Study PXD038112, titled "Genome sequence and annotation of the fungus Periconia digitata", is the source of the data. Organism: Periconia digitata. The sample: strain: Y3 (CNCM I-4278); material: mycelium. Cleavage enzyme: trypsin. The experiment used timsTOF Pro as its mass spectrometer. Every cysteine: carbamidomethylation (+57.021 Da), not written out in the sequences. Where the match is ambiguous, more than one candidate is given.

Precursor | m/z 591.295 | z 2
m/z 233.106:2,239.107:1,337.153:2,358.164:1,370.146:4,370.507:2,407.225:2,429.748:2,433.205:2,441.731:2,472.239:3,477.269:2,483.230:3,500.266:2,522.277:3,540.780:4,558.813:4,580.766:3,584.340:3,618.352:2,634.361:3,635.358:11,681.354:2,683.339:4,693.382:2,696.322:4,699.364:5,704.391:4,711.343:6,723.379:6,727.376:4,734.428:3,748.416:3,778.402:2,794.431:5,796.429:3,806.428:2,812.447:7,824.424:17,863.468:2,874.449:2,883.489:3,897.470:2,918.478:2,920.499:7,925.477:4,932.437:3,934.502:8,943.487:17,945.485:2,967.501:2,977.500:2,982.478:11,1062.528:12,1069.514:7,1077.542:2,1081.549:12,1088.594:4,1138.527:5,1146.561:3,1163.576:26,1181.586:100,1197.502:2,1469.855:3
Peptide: THMLDLIHTT
Confidence in the match: very high, 99%
Other contenders: none in contention
Modifications: none; Elemental formula: C51H84N14O16S; Calculated mass: 1180.5910 Da; Share of listed intensity explained: 51%; Cleavages seen: 8 of 9; From protein: Septin-type G domain-containing protein (PDIGIT_LOCUS3028, A0A9W4U7V6); Protein positions: 273-282; Species: Periconia digitata; Observed mass: 1180.575 Da; Peptide ends: one end was not made by the enzyme; Residues whose order the peaks leave open: H8-T9
Ion assignments: prec 1181.586; y8 943.487; b7 824.424; b9 1062.528; y7 812.447; b6 711.343; y6 699.364; y7-H2O 794.431; b3 370.146; y9++ 540.780; y8-H2O 925.477; a7 796.429; b4 483.230; b8-H2O++ 472.239; y5 584.340; y6-H2O 681.354; b7-H2O 806.428; y3 358.164